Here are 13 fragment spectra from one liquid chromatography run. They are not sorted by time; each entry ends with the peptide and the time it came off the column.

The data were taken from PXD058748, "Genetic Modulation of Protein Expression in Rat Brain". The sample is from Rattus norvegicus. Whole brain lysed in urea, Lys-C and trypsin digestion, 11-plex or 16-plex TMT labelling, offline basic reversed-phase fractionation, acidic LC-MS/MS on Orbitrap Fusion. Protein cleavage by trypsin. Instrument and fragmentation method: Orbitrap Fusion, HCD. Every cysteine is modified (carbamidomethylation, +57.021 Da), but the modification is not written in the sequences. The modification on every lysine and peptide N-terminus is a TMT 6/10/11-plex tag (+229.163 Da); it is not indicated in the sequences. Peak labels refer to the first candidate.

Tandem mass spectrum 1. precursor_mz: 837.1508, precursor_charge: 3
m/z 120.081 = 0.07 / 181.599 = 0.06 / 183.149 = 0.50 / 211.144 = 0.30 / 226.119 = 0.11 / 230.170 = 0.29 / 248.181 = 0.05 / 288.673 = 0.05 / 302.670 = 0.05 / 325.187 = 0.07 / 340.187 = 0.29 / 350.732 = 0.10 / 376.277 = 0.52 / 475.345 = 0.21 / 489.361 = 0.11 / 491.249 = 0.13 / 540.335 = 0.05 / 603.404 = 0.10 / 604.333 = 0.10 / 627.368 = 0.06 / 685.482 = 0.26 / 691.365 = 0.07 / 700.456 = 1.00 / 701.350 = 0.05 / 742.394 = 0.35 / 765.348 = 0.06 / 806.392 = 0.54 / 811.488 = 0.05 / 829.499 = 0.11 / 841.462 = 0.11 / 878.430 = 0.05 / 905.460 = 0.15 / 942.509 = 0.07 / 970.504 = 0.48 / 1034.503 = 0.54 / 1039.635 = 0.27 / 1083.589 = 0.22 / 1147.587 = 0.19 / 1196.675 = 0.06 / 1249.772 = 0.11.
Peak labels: y1 +K at 376.277 | y2 +V at 475.345 | y3 +Q at 603.404 | y4 +P at 700.456 | y4^2 at 350.732 | y5 +E at 829.499 | y7 +PL at 1039.635 | y9 +PL at 1249.772 | b2 +M[Oxidation]N at 491.249 | b3 +L at 604.333 | b4 +S at 691.365 | b5 +D at 806.392 | b6 +V at 905.460 | b7 +E at 1034.503 | b8 +L at 1147.587 | y5-H2O at 811.488 | b3-CH4SO at 540.335 | b4-CH4SO at 627.368 | b5-CH4SO at 742.394 | b6-CH4SO at 841.462 | b7-CH4SO at 970.504 | b8-CH4SO at 1083.589 | b9-CH4SO at 1196.675 | internal IP-CO at 183.149 | internal IP at 211.144 | internal PQ at 226.119 | internal PQV at 325.187 | internal PLE at 340.187 | whole tag at 230.170
Assignment: M[Oxidation]NLSDVELIPLPLEPQVK
Certainty: 0.99
tR = 59.5 min

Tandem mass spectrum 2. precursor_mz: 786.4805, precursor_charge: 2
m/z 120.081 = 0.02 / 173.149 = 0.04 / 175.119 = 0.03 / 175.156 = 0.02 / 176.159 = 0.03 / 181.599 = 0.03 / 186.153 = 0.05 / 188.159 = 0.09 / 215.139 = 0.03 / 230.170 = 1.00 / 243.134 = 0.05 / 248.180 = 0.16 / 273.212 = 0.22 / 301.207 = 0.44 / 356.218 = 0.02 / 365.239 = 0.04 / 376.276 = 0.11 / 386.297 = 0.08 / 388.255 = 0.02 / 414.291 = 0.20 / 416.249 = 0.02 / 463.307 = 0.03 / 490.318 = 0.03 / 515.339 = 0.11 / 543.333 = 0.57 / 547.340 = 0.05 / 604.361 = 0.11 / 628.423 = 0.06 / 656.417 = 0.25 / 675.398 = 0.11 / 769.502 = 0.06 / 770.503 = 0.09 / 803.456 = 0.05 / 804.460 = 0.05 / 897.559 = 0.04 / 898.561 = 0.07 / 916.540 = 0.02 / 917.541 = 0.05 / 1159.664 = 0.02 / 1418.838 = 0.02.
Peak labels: y1 +K at 376.276 | y2 +N at 490.318 | y3 +G at 547.340 | y4 +G at 604.361 | y5 +A at 675.398 | y6 +Q at 803.456 | y7 +I at 916.540 | b1 +A at 301.207 | b2 +I at 414.291 | b3 +E at 543.333 | b4 +L at 656.417 | b5 +I at 769.502 | b6 +Q at 897.559 | a1 at 273.212 | a2 at 386.297 | a3 at 515.339 | a4 at 628.423 | internal IE-CO at 215.139 | internal IE at 243.134 | internal IEL at 356.218 | whole tag at 230.170 | y6+i at 804.460
Assignment: AIELIQAGGNK
Certainty: 0.99
tR = 35.4 min

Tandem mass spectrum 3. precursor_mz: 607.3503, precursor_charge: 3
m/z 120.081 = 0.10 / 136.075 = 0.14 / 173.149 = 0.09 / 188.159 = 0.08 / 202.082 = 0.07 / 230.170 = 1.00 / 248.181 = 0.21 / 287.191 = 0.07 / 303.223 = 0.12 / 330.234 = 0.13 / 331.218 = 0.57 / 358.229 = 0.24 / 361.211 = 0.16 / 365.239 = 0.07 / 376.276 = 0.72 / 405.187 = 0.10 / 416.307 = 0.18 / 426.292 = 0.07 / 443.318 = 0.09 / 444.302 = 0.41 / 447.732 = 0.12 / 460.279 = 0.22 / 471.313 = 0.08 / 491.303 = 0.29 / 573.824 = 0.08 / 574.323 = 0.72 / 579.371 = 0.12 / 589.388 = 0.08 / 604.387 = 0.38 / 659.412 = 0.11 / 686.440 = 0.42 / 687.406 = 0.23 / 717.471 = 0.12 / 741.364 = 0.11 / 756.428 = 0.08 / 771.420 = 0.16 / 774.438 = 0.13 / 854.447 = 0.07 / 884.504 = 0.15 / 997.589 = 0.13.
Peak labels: y1 +K at 376.276 | y2 +D at 491.303 | y3 +L at 604.387 | y4 +I at 717.471 | b1 +M at 361.211 | b2 +V at 460.279 | b3 +N at 574.323 | b4 +I at 687.406 | b5 +S at 774.438 | b5-H2O at 756.428 | a4 at 659.412 | whole tag at 230.170
Assignment: MVNISNSQILDK
Certainty: 0.99
tR = 40.8 min

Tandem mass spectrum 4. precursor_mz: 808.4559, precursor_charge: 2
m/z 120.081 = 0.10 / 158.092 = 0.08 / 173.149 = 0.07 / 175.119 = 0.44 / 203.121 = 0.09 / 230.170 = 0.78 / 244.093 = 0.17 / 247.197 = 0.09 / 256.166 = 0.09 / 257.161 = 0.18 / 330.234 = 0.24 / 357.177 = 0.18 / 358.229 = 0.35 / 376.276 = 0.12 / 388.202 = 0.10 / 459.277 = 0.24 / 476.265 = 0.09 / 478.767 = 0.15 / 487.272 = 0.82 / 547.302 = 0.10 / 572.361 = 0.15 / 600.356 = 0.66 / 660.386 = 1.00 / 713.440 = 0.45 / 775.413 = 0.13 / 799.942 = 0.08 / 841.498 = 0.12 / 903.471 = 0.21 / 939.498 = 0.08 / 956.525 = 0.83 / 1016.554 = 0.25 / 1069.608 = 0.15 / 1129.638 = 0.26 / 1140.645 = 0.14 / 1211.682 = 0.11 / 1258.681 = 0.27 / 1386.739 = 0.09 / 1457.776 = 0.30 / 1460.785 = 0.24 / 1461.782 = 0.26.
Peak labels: y1 +R at 175.119 | y4 +AMV at 476.265 | y5 +A at 547.302 | y6 +L at 660.386 | y7 +D at 775.413 | y8 +Q at 903.471 | y9 +I at 1016.554 | y10 +I at 1129.638 | y11 +E at 1258.681 | b1 +Q at 358.229 | b2 +E at 487.272 | b3 +I at 600.356 | b4 +I at 713.440 | b5 +Q at 841.498 | b6 +D at 956.525 | b7 +L at 1069.608 | b8 +A at 1140.645 | b9 +A at 1211.682 | y1-NH3 at 158.092 | y2-NH3 at 257.161 | y3-NH3 at 388.202 | b6-NH3 at 939.498 | a1 at 330.234 | a2 at 459.277 | a3 at 572.361 | prec-NH3^2 at 799.942 | internal QD at 244.093 | internal LAA at 256.166 | internal IQD at 357.177 | whole tag at 230.170
Assignment: QEIIQDLAAMVR
Certainty: 0.99
tR = 59.7 min

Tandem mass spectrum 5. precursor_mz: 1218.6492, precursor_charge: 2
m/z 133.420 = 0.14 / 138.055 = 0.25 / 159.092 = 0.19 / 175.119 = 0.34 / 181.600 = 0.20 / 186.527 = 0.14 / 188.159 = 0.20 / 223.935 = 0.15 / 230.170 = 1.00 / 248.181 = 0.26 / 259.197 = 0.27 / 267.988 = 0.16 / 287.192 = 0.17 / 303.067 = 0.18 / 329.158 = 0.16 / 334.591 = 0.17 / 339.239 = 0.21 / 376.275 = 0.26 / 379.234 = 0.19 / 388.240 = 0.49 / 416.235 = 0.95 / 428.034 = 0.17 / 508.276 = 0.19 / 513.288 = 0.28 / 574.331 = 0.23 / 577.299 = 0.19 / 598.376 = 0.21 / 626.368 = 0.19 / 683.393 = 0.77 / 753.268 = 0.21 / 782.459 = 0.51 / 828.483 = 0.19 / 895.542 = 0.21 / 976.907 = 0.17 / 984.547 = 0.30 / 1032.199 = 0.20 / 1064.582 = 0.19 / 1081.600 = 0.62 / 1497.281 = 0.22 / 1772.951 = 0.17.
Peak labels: y1 +R at 175.119 | y5 at 574.331 | y9 at 984.547 | y10 +P at 1081.600 | b1 +G at 287.192 | b2 +E at 416.235 | b3 +P at 513.288 | b4 +L at 626.368 | b5 +G at 683.393 | b6 +V at 782.459 | b7 +I at 895.542 | y10-NH3 at 1064.582 | a1 at 259.197 | a2 at 388.240 | a4 at 598.376 | internal PPAL at 379.234 | internal PPALE at 508.276 | imm(W) at 159.092 | whole tag at 230.170
Assignment: GEPLGVICNWPPALESALQR
Certainty: 0.99
tR = 60.6 min

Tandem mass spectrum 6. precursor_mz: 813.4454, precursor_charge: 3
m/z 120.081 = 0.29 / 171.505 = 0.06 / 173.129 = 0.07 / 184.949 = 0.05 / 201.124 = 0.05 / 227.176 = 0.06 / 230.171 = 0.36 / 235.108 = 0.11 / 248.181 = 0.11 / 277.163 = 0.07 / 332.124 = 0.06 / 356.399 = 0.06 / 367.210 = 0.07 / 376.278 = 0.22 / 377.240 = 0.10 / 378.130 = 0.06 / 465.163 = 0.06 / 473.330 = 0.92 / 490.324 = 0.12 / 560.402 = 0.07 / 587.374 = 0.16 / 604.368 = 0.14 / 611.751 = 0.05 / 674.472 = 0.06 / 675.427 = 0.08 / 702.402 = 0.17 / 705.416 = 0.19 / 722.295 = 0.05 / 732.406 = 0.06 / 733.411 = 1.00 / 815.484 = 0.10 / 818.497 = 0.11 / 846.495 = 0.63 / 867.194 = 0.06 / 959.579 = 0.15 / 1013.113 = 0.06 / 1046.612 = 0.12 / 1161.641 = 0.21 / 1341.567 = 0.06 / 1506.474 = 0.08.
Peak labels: y1 +K at 376.278 | y2 +P at 473.330 | y3 +N at 587.374 | y4 +D at 702.402 | y5 +L at 815.484 | b1 +F at 377.240 | b2 +L at 490.324 | b3 +N at 604.368 | b4 +E at 733.411 | b5 +I at 846.495 | b6 +I at 959.579 | b7 +S at 1046.612 | b8 +D at 1161.641 | a4 at 705.416 | a5 at 818.497 | internal IS-CO at 173.129 | internal IS at 201.124 | internal II at 227.176 | internal DFD at 378.130 | internal SDFD at 465.163 | imm(F) at 120.081 | whole tag at 230.171
Assignment: FLNEIISDFDSLLDNPK
Certainty: 0.99
tR = 67.3 min

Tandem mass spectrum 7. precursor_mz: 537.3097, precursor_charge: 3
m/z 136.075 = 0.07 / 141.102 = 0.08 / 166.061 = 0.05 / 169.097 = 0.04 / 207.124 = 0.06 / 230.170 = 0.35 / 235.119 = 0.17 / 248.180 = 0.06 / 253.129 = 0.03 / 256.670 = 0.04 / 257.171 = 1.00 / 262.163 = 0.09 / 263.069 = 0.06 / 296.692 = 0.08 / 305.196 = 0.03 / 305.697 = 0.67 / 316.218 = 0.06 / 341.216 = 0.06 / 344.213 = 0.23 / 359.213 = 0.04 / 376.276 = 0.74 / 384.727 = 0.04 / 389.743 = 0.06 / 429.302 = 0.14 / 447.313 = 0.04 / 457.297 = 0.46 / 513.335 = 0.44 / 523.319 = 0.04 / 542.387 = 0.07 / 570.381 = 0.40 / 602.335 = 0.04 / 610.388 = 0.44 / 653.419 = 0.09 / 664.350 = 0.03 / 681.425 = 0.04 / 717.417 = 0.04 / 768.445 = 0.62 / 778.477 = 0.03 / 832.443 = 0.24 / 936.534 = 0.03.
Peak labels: y1 +K at 376.276 | y2 +H at 513.335 | y2^2 at 257.171 | y3 +P at 610.388 | y3^2 at 305.697 | y4 +A at 681.425 | y4^2 at 341.216 | y5 +P at 778.477 | y5^2 at 389.743 | b1 +N at 344.213 | b2 +L at 457.297 | b3 +L at 570.381 | b4 +M[Oxidation] at 717.417 | b5 +D at 832.443 | b4-CH4SO at 653.419 | b5-CH4SO at 768.445 | b7-CH4SO at 936.534 | a1 at 316.218 | a2 at 429.302 | a3 at 542.387 | internal PA-CO at 141.102 | internal PA at 169.097 | internal PH-CO at 207.124 | internal PH at 235.119 | internal M[Oxidation]D at 263.069 | whole tag at 230.170
Assignment: NLLM[Oxidation]DPAPHK
Certainty: 0.99
tR = 25.5 min

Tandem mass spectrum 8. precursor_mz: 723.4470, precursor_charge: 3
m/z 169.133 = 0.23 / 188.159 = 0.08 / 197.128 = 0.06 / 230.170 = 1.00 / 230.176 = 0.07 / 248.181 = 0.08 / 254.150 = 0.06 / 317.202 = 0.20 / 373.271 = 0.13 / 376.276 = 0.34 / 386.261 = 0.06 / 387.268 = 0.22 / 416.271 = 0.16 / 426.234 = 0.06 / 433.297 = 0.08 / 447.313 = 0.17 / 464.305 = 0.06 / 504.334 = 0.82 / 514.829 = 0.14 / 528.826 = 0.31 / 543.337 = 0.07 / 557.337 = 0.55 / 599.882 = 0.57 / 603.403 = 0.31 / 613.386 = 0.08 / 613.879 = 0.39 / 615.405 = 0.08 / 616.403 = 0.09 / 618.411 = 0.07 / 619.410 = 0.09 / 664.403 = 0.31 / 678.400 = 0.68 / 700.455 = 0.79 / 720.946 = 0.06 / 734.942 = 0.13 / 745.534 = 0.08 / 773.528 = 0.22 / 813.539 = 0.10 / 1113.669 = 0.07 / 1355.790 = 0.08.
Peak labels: y1 +K at 376.276 | y2 +A at 447.313 | y3 +G at 504.334 | y4 +V at 603.403 | y5 +P at 700.455 | y6 +L at 813.539 | b1 +S at 317.202 | b2 +V at 416.271 | b3 +K at 773.528 | b3^2 at 387.268 | b5^2 +PG at 464.305 | b6^2 +E at 528.826 | b7 +G at 1113.669 | b7^2 at 557.337 | b8^2 +L at 613.879 | b9 +E at 1355.790 | b9^2 at 678.400 | b10^2 +L at 734.942 | a3 at 745.534 | internal PV-CO at 169.133 | internal PV at 197.128 | internal PVG at 254.150 | whole tag at 230.170
Assignment: SVKPGEGLELPVGAK
Certainty: 0.99
tR = 35.4 min

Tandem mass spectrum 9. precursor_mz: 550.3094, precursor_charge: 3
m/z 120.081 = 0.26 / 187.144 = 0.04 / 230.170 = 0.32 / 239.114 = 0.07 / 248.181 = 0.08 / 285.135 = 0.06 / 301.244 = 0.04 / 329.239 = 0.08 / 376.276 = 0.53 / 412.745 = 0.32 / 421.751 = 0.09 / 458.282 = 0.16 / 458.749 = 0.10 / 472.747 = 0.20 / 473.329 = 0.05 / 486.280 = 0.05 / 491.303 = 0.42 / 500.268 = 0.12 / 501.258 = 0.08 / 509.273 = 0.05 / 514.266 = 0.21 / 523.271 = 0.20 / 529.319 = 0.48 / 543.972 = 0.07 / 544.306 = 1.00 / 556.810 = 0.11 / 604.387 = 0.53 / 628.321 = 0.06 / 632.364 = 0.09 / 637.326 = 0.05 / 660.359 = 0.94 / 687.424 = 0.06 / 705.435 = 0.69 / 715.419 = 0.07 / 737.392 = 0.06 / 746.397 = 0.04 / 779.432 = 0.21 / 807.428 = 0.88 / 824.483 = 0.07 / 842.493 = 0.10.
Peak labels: y1 +K at 376.276 | y2 +D at 491.303 | y3 +L at 604.387 | y4 +T at 705.435 | y5 +H at 842.493 | y5^2 at 421.751 | b1 +V at 329.239 | b2 +E at 458.282 | b3 +A at 529.319 | b4 +M at 660.359 | b5 +F at 807.428 | b6^2 +H at 472.747 | b7^2 +T at 523.271 | b9^2 +LD at 637.326 | y4-H2O at 687.424 | y5-H2O at 824.483 | y5-H2O^2 at 412.745 | y6-H2O^2 at 486.280 | b7-H2O^2 at 514.266 | b9-H2O^2 at 628.321 | a1 at 301.244 | a4 at 632.364 | a5 at 779.432 | prec-H2O^3 at 544.306 | internal HT at 239.114 | internal FH at 285.135 | imm(F) at 120.081 | whole tag at 230.170
Assignment: VEAMFHTLDK
Certainty: 0.99
tR = 40.1 min

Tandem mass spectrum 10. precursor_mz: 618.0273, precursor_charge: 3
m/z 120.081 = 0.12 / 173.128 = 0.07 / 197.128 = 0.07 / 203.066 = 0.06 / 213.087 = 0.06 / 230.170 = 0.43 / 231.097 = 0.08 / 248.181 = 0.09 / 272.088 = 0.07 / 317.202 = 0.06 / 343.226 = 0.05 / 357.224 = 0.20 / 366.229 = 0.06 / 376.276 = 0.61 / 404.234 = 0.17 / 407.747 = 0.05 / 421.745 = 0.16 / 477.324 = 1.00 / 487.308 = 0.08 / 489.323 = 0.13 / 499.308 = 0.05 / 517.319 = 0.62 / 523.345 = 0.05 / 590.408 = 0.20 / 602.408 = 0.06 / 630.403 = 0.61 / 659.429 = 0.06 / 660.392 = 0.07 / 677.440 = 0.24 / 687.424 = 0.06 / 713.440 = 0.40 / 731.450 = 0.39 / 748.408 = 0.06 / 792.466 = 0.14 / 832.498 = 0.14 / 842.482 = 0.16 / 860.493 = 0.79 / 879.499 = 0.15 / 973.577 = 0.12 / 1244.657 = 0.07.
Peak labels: y1 +K at 376.276 | y2 +T at 477.324 | y3 +L at 590.408 | y4 +S at 677.440 | y5 +D at 792.466 | y6 +S at 879.499 | b1 +S at 317.202 | b2 +S at 404.234 | b3 +L at 517.319 | b4 +L at 630.403 | b5 +T at 731.450 | b6 +E at 860.493 | b7 +L at 973.577 | y4-H2O at 659.429 | b3-H2O at 499.308 | b5-H2O at 713.440 | b6-H2O at 842.482 | b10-H2O at 1244.657 | a3 at 489.323 | a4 at 602.408 | a6 at 832.498 | internal SD at 203.066 | internal TE-H2O at 213.087 | internal TE at 231.097 | whole tag at 230.170
Assignment: SSLLTELSDSLTK
Certainty: 0.99
tR = 58.0 min

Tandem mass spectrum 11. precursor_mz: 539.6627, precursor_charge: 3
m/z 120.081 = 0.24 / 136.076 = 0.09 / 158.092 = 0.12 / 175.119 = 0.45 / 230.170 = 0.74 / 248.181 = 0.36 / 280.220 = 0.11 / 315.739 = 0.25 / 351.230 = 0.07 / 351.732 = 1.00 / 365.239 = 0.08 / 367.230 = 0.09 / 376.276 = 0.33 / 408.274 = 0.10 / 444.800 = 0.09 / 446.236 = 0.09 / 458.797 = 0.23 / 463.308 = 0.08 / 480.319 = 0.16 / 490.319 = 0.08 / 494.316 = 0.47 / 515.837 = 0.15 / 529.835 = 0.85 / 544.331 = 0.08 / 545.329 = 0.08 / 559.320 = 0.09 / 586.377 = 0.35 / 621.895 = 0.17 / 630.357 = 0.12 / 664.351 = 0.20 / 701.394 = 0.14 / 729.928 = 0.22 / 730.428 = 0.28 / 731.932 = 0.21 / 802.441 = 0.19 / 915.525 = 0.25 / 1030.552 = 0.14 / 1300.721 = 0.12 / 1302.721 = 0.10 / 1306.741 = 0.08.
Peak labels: y1 +R at 175.119 | y4 +AAE at 446.236 | y5 +L at 559.320 | y6 +A at 630.357 | y7 +A at 701.394 | y8 +T at 802.441 | y9 +I at 915.525 | y10 +D at 1030.552 | b2^2 +KD at 351.732 | b3^2 +I at 408.274 | b4^2 +T at 458.797 | b5^2 +A at 494.316 | b6^2 +A at 529.835 | b7^2 +L at 586.377 | b8^2 +A at 621.895 | y1-NH3 at 158.092 | whole tag at 230.170
Assignment: KDITAALAAER
Certainty: 0.99
tR = 30.0 min

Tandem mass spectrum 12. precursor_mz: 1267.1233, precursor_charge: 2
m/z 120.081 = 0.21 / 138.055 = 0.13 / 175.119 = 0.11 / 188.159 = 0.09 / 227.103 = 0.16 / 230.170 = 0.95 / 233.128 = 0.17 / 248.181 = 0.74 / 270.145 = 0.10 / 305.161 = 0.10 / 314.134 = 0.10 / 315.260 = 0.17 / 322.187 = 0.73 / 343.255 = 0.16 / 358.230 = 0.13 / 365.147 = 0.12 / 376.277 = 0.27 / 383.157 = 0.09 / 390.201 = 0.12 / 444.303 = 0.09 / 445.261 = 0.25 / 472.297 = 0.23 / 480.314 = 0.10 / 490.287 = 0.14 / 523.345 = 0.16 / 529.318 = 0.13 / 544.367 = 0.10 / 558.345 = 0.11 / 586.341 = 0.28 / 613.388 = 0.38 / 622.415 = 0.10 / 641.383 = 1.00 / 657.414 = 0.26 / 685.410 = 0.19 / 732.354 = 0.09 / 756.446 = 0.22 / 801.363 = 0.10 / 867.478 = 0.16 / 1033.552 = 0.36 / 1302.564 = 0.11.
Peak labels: y1 +R at 175.119 | y2 +F at 322.187 | y11 at 1302.564 | b1 +L at 343.255 | b2 +E at 472.297 | b3 +G at 529.318 | b4 +G at 586.341 | b5 +V at 685.410 | b6 +A at 756.446 | b8 +YN at 1033.552 | y2-NH3 at 305.161 | a1 at 315.260 | a2 at 444.303 | a4 at 558.345 | a5 at 657.414 | internal PAT at 270.145 | imm(F) at 120.081 | whole tag at 230.170
Assignment: LEGGVAYNVVPATMSACFDFR
Certainty: 0.99
tR = 57.5 min

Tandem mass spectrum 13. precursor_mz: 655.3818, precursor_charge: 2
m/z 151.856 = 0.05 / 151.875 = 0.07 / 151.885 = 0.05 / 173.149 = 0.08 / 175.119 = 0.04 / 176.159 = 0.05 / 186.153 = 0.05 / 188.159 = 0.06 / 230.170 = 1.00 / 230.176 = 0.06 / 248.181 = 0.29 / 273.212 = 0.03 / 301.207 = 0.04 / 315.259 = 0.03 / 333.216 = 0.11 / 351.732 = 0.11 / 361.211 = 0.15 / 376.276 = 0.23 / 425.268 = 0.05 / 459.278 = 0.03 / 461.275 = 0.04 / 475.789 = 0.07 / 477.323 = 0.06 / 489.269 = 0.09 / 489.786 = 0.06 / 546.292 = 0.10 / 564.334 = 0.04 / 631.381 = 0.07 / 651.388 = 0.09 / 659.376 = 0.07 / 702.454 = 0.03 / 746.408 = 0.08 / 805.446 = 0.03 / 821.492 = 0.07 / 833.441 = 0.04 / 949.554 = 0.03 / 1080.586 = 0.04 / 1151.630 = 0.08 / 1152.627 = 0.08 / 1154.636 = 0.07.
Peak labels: y1 +K at 376.276 | y2 +T at 477.323 | y4 +SS at 651.388 | y6 +GL at 821.492 | y7 +Q at 949.554 | b1 +M at 361.211 | b2 +Q at 489.269 | b3 +G at 546.292 | b4 +L at 659.376 | b5 +S at 746.408 | b6 +S at 833.441 | a1 at 333.216 | a2 at 461.275 | a4 at 631.381 | a6 at 805.446 | whole tag at 230.170
Assignment: MQGLSSTK
Certainty: 0.99
tR = 22.7 min